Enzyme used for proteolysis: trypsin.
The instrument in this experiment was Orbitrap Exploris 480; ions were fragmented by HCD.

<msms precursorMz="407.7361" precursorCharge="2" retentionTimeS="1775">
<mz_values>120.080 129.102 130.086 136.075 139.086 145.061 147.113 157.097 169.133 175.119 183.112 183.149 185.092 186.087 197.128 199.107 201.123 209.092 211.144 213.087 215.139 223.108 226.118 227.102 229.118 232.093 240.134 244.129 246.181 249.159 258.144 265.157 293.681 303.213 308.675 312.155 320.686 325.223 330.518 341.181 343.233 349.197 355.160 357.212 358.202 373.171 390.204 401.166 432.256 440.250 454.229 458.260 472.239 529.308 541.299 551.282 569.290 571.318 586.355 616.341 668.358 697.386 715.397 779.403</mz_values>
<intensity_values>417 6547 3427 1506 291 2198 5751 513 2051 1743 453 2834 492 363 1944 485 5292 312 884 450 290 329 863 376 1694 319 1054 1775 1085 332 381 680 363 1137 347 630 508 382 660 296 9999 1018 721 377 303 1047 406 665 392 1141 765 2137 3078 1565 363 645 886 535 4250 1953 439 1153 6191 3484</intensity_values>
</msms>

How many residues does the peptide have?
Its length is 7 residues.

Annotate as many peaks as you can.
* 147.11 = y1 +K
* 246.18 = y2 +V
* 343.23 = y3 +P
* 458.26 = y4 +D
* 258.14 = b2 +KE
* 357.21 = b3 +V
* 472.24 = b4 +D
* 569.29 = b5 +P
* 668.36 = b6 +V
* 129.10 = y1-H2O
* 130.09 = y1-NH3
* 325.22 = y3-H2O
* 440.25 = y4-H2O
* 240.13 = b2-H2O
* 454.23 = b4-H2O
* 551.28 = b5-H2O
* 541.30 = a5
* 312.16 = internal-VDP

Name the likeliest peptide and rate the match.
KEVDPVK (95%)

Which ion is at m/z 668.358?
m/z 668.358 corresponds to b6, i.e. the first 6 residues (KEVDPV), charge 1+.

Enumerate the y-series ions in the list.
y1, y2, y3 and y4.